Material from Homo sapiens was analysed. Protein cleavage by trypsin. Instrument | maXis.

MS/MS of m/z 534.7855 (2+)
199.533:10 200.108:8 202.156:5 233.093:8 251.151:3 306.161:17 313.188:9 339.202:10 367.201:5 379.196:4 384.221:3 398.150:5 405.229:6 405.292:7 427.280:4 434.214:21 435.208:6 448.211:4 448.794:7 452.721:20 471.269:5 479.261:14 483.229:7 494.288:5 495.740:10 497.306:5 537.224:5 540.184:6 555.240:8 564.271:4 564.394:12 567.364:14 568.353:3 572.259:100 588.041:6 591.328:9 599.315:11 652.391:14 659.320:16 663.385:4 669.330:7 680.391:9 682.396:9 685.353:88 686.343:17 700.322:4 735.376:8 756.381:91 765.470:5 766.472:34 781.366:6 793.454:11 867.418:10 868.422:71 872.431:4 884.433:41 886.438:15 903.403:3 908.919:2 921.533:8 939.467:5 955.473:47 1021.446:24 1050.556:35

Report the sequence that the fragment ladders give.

Precursor m/z 534.7855, charge 2+, neutral mass 1067.556 Da.

y series, read from the C-terminus, starting from water plus a proton (19.018):
y2 306.161: +287.143 = a gap (could be M + R, or T + W, in either order)
y3 435.208: +129.047 = E
y4 572.259: +137.051 = H
y5 685.353: +113.094 = L/I
y6 756.381: +71.028 = A
y7 884.433: +128.052 = Q
y8 955.473: +71.040 = A
Going from the last y ion to the whole peptide (MH+): 113.09 = L/I

b fragments, read from the N-terminus, starting with one proton (1.007):
b? 313.188: +312.181 = a stretch of undetermined residues
b? 384.221: +71.033 = A
b? 497.306: +113.085 = L/I

Result: LAQALHE[gap 287.143], incomplete where a mass is shown. L is written for L/I.

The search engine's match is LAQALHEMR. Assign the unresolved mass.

287.143 Da is MR, whose residues add up to 287.142.
Total: 1067.555 Da calculated, 1067.556 Da from the precursor.

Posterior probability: 99%
Fragment ions:
251.15,internal LH
306.16,y2
313.19,b3
367.20,b4-NH3
384.22,b4
398.15,internal HEM
434.21,y7-NH3²⁺
435.21,y3
497.31,b5
555.24,y4-NH3
572.26,y4
685.35,y5
756.38,y6
867.42,y7-NH3
884.43,y7
955.47,y8